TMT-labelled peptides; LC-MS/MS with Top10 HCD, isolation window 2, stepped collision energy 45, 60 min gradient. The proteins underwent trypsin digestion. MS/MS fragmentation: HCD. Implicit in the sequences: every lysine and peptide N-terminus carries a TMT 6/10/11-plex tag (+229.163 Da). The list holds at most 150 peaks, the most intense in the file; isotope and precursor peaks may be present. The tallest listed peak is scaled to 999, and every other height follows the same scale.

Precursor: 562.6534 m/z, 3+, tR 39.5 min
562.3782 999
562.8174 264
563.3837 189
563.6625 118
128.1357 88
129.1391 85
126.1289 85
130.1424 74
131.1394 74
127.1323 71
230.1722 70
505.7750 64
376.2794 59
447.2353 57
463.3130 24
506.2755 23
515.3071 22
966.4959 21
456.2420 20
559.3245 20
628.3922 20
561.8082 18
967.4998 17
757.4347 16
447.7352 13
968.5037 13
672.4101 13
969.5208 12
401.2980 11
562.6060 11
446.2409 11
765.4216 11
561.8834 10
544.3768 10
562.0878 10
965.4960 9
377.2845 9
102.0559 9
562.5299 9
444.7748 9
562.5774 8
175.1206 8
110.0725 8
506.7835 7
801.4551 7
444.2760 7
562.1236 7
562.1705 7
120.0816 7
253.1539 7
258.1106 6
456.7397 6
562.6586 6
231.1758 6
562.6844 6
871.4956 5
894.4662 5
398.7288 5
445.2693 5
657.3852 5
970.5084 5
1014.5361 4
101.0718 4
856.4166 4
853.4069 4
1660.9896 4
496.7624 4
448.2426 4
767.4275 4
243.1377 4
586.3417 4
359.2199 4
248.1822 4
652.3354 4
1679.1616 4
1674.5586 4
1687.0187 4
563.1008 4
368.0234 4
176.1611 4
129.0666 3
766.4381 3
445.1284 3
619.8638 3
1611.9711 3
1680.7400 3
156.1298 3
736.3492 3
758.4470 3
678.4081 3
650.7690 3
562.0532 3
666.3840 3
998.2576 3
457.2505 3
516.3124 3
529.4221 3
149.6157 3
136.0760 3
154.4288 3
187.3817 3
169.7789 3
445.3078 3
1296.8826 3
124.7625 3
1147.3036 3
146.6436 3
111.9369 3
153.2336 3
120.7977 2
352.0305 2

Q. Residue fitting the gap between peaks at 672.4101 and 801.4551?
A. Between the peaks lies a gap of 129.0450, matching glutamate (E), for which the residue mass is 129.0426.

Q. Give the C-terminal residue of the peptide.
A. R, that is, arginine.

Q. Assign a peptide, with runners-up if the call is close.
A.
  DVALEQEILEAAR (prob. 0.99)

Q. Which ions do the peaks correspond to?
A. 101.0718 -> imm(Q), 102.0559 -> imm(E), 126.1289 -> reporter, 127.1323 -> reporter, 128.1357 -> reporter, 129.1391 -> reporter, 130.1424 -> reporter, 131.1394 -> reporter, 175.1206 -> y1, 230.1722 -> cleaved tag, 231.1758 -> cleaved tag iso1, 446.2409 -> y4, 515.3071 -> b3, 516.3124 -> b3 iso1, 559.3245 -> y5, 628.3922 -> b4, 672.4101 -> y6, 757.4347 -> b5, 801.4551 -> y7, 1014.5361 -> b7

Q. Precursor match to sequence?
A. The calculated value is m/z 562.6472, and the resulting error is +11.0 ppm.

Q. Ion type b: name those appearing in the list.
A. b3, b4, b5 and b7.

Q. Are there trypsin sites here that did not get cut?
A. Zero.